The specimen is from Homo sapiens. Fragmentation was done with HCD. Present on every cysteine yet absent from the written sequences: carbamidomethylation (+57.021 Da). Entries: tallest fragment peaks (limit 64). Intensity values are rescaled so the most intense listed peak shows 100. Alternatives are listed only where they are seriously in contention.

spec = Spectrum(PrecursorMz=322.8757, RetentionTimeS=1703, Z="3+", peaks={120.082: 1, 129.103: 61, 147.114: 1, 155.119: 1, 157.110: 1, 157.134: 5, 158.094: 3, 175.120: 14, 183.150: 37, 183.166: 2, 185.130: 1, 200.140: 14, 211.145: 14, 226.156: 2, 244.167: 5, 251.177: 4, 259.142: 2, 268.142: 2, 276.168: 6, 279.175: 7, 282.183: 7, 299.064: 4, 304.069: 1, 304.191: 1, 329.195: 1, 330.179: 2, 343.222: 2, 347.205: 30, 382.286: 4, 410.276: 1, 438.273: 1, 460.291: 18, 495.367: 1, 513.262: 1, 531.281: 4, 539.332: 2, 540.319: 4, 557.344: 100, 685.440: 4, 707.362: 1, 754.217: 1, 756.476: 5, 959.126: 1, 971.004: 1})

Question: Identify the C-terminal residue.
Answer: R (arginine).

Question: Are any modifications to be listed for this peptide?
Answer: No, nothing to report.

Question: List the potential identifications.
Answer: PIAKPLATR (high, 99%)

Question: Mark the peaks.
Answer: y1 +R = 175.120, y2 +T = 276.168, y3 +A = 347.205, y4 +L = 460.291, y5 +P = 557.344, y5^2+ = 279.175, y6 +K = 685.440, y6^2+ = 343.222, y7 +A = 756.476, b2 +PI = 211.145, b3 +A = 282.183, b4 +K = 410.276, y1-H2O = 157.110, y1-NH3 = 158.094, y2-NH3 = 259.142, y3-H2O = 329.195, y3-NH3 = 330.179, y5-H2O = 539.332, y5-NH3 = 540.319, a2 = 183.150, a4 = 382.286, internal-IA-CO = 157.134, internal-IA = 185.130, internal-AK = 200.140, internal-KP = 226.156

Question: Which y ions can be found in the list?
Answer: y1, y2, y3, y4, y5, y6 and y7.

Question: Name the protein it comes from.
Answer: Polycomb protein SUZ12 (SUZ12, Q15022), residues 372 to 380.

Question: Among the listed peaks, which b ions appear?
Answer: b2, b3 and b4.

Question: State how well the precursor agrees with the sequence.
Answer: Since the calculated m/z is 322.8747, the error works out to +3.2 ppm.